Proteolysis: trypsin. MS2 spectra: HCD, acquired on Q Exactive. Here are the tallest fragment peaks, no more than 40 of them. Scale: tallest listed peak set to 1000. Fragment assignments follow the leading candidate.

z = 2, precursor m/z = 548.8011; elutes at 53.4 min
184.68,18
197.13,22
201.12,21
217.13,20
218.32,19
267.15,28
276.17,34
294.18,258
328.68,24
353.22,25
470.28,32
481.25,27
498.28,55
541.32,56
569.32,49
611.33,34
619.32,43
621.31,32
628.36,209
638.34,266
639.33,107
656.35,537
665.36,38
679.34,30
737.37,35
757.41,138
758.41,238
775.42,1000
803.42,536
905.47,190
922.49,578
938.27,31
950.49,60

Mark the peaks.
294.18 [y2]; 498.28 [b4]; 569.32 [b5]; 656.35 [b6]; 328.68 [b6^2]; 803.42 [b7]; 950.49 [b8]; 276.17 [y2-H2O]; 922.49 [y8-H2O]; 481.25 [b4-NH3]; 638.34 [b6-H2O]; 639.33 [b6-NH3]; 470.28 [a4]; 541.32 [a5]; 628.36 [a6]; 775.42 [a7]

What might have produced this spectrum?
RPPFASFFK
Confidence in the match: almost certain, 99%

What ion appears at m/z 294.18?
m/z 294.18 is assigned as y2, that is, the last 2 residues (FK), charge 1+.